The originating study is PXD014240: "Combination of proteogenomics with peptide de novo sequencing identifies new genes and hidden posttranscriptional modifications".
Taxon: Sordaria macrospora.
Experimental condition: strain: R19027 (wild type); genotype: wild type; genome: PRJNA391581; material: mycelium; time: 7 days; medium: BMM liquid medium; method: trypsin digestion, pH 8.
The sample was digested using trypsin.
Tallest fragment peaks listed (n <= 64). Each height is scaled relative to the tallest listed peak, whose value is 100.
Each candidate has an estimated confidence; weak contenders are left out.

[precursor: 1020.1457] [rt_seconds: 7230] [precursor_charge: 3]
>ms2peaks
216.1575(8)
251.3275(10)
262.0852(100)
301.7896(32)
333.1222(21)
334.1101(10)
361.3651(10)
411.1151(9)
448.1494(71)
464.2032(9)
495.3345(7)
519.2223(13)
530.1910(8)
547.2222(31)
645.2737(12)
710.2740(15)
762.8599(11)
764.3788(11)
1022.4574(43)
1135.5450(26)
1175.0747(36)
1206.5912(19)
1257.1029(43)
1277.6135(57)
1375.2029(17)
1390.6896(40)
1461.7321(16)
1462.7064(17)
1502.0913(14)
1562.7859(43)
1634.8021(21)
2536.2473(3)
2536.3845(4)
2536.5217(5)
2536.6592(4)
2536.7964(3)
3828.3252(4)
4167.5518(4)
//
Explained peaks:
262.0852 b2
333.1222 b3
448.1494 b4
464.2032 y4
519.2223 a5
530.1910 b5-17
547.2222 b5
710.2740 b6
764.3788 y7
1022.4574 y9
1135.5450 y10
1175.0747 y23^2
1206.5912 y11
1277.6135 y12
1390.6896 y13
1461.7321 y14
1562.7859 y15
Suggested sequence: NM(ox)ADVYPSLSEMAATALAALEEATKDSDK
Assignment confidence: 0.99
Precursor mass error: -0.2 ppm | Matched intensity: 69% | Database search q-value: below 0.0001 | Protein: Alkaline phosphatase (SMACR_01952, A0A8S8ZLL2) | Protein positions: 310-338 | Species: Sordaria macrospora | Measured neutral mass: 3057.415 Da | Residues the ladder does not order: N1-M2, P7-A14, A23-K25, D26-K29